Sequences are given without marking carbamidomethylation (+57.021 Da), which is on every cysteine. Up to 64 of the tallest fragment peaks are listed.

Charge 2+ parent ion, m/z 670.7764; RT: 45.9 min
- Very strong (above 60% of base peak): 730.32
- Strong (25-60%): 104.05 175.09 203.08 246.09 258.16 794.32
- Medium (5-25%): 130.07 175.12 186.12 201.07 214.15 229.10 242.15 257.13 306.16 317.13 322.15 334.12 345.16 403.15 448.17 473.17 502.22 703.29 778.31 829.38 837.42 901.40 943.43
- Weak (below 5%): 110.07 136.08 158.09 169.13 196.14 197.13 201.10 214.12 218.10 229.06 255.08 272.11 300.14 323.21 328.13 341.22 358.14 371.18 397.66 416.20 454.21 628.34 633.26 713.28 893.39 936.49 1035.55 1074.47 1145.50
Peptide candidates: {"MAMNVPM[Oxidation]EDMR": "80%", "MAMNVPMEDM[Oxidation]R": "20%"}
Positional isomers that this scan does not fully resolve.
Observed mass: 1339.538 Da
Assigned peaks (best match): imm. M = 104.05; y1-NH3 = 158.09; a2 = 175.09; y1 = 175.12; b2 = 203.08; y2 = 306.16; int AMN = 317.13; b3 = 334.12; int MNV = 345.16; y6(2+) = 397.66; int AMNV = 416.20; b4 = 448.17; y5-CH4SO = 633.26; y6-CH4SO = 730.32; y6 = 794.32; y7-CH4SO = 829.38; y7 = 893.39; y8-CH4SO = 943.43; y9-CH4SO = 1074.47; y10-CH4SO = 1145.50

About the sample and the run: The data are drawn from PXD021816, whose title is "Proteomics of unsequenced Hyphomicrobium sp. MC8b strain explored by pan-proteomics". The analysed material came from Hyphomicrobium sp. MC8b. The sample: strain: MC8b; material: cells; medium: mineral minimal medium; time: exponential phase; genome: PRJEB40967. The proteins underwent trypsin digestion. Run on Q Exactive HF.